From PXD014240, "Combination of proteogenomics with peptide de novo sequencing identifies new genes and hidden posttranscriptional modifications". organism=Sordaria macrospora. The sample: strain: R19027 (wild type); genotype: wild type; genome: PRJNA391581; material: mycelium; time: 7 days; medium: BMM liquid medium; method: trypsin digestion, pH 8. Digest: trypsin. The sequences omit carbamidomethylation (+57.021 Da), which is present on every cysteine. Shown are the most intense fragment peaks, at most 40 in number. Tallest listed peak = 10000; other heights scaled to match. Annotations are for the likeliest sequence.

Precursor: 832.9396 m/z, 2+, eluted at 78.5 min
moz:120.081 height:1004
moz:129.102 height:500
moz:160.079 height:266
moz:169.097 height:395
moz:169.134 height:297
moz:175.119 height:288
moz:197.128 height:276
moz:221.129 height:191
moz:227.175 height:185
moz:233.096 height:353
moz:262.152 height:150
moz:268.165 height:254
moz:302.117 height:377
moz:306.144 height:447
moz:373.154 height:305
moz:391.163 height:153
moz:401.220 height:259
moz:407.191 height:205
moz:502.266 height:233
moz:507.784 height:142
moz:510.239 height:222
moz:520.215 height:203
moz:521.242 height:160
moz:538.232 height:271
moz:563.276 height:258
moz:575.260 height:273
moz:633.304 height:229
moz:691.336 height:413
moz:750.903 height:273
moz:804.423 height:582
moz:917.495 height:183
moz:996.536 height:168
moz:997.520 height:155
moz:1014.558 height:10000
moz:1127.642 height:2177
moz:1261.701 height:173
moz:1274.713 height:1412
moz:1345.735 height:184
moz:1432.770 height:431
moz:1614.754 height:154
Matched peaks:
- 120.081: immonium F
- 175.119: y1
- 227.175: int(LL)
- 233.096: b2
- 302.117: b3-H2O
- 306.144: int(SAF)
- 373.154: b4-H2O
- 391.163: b4
- 407.191: int(TSAF)
- 507.784: y9²⁺
- 510.239: a5
- 520.215: b5-H2O
- 538.232: b5
- 563.276: y5
- 633.304: b6-H2O
- 691.336: y6
- 804.423: y7
- 917.495: y8
- 996.536: y9-H2O
- 997.520: y9-NH3
- 1014.558: y9
- 1127.642: y10
- 1274.713: y11
- 1345.735: y12
- 1432.770: y13
Candidates, best first:
  MTSAFLPLLQASTER, probability 99%
Formula: C73H121N19O23S; Precursor error: +2.6 ppm; Intensity explained: 84%; Cleavages seen: 10 of 14; Protein: Uncharacterized protein (SMACR_06851, A0A8S8ZPC3); Organism: Sordaria macrospora; Measured neutral mass: 1663.865 Da; Residues the ladder does not order: M1-T2, A11-E14